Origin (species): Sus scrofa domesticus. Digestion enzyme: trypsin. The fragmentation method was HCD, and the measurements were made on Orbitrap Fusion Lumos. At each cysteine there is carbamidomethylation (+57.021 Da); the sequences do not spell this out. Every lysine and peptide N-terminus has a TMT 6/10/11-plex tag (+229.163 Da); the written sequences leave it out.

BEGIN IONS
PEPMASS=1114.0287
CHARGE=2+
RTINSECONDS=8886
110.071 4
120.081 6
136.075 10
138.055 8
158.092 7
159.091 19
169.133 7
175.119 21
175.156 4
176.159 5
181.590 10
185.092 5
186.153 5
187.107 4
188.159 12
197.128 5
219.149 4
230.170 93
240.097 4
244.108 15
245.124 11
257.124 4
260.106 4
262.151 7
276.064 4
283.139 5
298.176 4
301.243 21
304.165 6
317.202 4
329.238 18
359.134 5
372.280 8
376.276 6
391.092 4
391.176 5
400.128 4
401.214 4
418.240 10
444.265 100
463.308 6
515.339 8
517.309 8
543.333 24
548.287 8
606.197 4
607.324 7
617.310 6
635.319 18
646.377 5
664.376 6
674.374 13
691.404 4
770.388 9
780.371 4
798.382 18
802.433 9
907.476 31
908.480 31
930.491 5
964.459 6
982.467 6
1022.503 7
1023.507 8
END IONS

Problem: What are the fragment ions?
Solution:
- y1, 175.12
- y2, 262.15
- y4, 418.24
- y5, 517.31
- y6, 664.38
- y8, 907.48
- y9, 1022.50
- b1, 329.24
- b2, 444.27
- b3, 543.33
- b4, 674.37
- b5, 802.43
- b6, 930.49
- y1-17, 158.09
- y2-17, 245.12
- y4-17, 401.21
- a1, 301.24
- a3, 515.34
- a4, 646.38
- VS internal, 187.11
- GW internal, 244.11
- QQ internal, 257.12
- MQ internal, 260.11
- CD internal, 276.06
- FVG internal, 304.17
- DGW internal, 359.13
- CDD internal, 391.09
- GWF internal, 391.18
- immonium F, 120.08
- immonium W, 159.09
- whole tag, 230.17
- y8 iso1, 908.48
- y9 iso1, 1023.51

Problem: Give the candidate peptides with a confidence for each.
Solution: VDVMQQCDDGWFVGVSR (99%)

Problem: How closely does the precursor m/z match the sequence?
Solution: +1.2 ppm, based on a calculated m/z of 1114.0273.

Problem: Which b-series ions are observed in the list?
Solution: b1, b2, b3, b4, b5 and b6.

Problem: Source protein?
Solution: Vinexin (A0A8D1D6N6), residues 645 to 661 (not unique: other genes encoding it, 26).